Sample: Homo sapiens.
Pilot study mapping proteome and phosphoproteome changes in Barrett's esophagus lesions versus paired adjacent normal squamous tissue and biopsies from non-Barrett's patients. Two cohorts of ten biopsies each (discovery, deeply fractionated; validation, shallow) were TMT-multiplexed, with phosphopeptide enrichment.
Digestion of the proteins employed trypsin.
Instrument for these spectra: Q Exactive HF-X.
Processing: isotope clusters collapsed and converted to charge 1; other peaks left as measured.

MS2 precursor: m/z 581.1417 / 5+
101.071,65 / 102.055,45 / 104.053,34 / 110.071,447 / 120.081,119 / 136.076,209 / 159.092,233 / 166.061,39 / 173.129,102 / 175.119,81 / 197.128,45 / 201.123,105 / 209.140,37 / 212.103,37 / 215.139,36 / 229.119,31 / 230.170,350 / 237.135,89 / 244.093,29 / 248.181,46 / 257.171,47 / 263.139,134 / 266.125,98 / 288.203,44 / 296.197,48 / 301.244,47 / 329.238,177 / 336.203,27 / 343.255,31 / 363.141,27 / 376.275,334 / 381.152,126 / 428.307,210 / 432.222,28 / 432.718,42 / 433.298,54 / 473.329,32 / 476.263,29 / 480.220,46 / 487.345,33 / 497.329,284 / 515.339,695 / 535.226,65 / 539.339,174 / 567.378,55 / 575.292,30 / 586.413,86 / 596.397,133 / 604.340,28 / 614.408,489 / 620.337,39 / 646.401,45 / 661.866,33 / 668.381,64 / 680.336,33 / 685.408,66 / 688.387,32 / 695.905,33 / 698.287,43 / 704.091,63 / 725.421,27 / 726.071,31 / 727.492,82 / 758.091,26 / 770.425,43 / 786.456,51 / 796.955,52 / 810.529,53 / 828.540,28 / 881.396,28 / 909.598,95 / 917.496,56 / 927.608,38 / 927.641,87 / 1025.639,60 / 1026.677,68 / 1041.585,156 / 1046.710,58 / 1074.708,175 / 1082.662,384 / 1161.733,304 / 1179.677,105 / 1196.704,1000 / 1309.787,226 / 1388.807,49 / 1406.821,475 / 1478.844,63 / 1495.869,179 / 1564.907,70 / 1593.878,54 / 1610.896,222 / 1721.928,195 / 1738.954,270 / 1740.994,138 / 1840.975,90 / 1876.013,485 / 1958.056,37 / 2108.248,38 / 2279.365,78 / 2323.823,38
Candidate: (tmt)-VVSVLTVVHQDWLNGK(tmt)EYK(tmt)
Probability correct: 0.99
Modified residues: a TMT 6/10/11-plex tag on the N-terminus, a TMT 6/10/11-plex tag on K16 and a TMT 6/10/11-plex tag on K19
Calculated mass: 2900.6732 Da
Explained intensity: 76%
Backbone bonds with an ion: 18 of 18
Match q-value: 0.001
Source protein: Immunoglobulin heavy constant gamma 2 (IGHG2, P01859)
Organism: Homo sapiens
Fragment ions: 101.071 (immonium Q), 102.055 (immonium E), 110.071 (immonium H), 136.076 (immonium Y), 159.092 (immonium W), 173.129 (int TV-CO), 197.128 (int LT-H2O), 201.123 (int TV), 209.140 (int VH-CO), 215.139 (int LT), 230.170 (intact tag), 237.135 (int VH), 244.093 (int QD), 266.125 (int HQ), 301.244 (a1), 329.238 (b1), 336.203 (int VVH), 376.275 (y1), 381.152 (int HQD), 428.307 (b2), 480.220 (int VHQD), 487.345 (a3), 497.329 (b3-H2O), 515.339 (b3), 539.339 (y2), 586.413 (a4), 596.397 (b4-H2O), 614.408 (b4), 646.401 (b10++), 668.381 (y3), 727.492 (b5), 796.955 (b12++), 810.529 (b6-H2O), 828.540 (b6), 909.598 (b7-H2O), 927.608 (b7), 1025.639 (y4), 1026.677 (b8), 1082.662 (y5), 1179.677 (y6-NH3), 1196.704 (y6), 1309.787 (y7), 1388.807 (b11-H2O), 1406.821 (b11), 1478.844 (y8-NH3), 1495.869 (y8), 1593.878 (y9-NH3), 1610.896 (y9), 1721.928 (y10-NH3), 1738.954 (y10), 1876.013 (y11), 1958.056 (y12-NH3)